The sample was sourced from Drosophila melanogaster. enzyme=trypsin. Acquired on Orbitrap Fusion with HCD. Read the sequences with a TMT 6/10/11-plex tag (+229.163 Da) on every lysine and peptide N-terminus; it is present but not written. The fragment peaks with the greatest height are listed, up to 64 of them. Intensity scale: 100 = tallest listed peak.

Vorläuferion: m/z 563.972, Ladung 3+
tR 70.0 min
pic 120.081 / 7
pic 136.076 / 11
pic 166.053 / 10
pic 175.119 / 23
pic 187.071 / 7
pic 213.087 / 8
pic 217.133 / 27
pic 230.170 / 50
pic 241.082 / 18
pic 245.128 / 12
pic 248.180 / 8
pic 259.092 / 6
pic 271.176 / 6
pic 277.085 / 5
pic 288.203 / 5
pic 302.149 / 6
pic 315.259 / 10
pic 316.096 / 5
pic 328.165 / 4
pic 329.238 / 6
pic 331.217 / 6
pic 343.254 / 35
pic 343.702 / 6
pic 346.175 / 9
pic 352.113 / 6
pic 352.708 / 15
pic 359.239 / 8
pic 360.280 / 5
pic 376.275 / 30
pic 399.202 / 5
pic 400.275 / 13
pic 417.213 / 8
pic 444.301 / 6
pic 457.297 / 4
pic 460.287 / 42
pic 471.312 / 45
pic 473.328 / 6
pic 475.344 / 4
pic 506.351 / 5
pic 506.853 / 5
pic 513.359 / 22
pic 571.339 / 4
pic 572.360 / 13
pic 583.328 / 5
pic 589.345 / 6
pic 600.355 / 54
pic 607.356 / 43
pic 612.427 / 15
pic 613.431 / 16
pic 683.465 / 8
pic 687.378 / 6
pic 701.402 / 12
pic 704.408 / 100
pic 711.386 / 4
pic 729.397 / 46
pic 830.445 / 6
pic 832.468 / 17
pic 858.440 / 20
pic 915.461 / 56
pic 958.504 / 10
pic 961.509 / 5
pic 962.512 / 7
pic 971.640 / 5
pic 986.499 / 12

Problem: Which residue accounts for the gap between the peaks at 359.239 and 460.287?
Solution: The peaks are 101.048 apart, matching threonine (T) with residue mass 101.048.

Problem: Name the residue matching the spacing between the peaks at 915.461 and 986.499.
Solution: The separation is 71.038, consistent with alanine (A) at residue mass 71.037.

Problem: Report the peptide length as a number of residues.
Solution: Length: 13 residues.

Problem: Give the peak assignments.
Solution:
m/z 175.119: y1 +R
m/z 288.203: y2 +I
m/z 359.239: y3 +A
m/z 460.287: y4 +T
m/z 607.356: y5 +F
m/z 704.408: y6 +P
m/z 352.708: y6(2+)
m/z 832.468: y8 +GA
m/z 961.509: y9 +E
m/z 343.254: b1 +L
m/z 471.312: b2 +Q
m/z 600.355: b3 +E
m/z 729.397: b4 +E
m/z 858.440: b5 +E
m/z 915.461: b6 +G
m/z 986.499: b7 +A
m/z 271.176: y2-17
m/z 589.345: y5-18
m/z 687.378: y6-17
m/z 343.702: y6-18(2+)
m/z 583.328: b3-17
m/z 711.386: b4-18
m/z 315.259: a1
m/z 572.360: a3
m/z 701.402: a4
m/z 830.445: a5
m/z 958.504: a7
m/z 187.071: internal EG
m/z 217.133: internal PF-28
m/z 241.082: internal EE-18
m/z 245.128: internal PF
m/z 259.092: internal EE
m/z 328.165: internal PFT-18
m/z 346.175: internal PFT
m/z 417.213: internal APFT
m/z 120.081: F immonium
m/z 230.170: cleaved tag

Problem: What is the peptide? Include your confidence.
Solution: LQEEEGAPFTAIR
Confidence: 0.99

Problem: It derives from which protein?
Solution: cyclin-dependent kinase (Eip63E, M9PE01), residues 238 to 250 (not unique: other genes encoding it, 2).

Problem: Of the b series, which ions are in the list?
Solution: b1, b2, b3, b4, b5, b6 and b7.

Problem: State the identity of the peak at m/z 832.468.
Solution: The peak at m/z 832.468 comes from y8, that is, the last 8 residues (GAPFTAIR), charge 1+.

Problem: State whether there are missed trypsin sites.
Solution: The peptide contains none.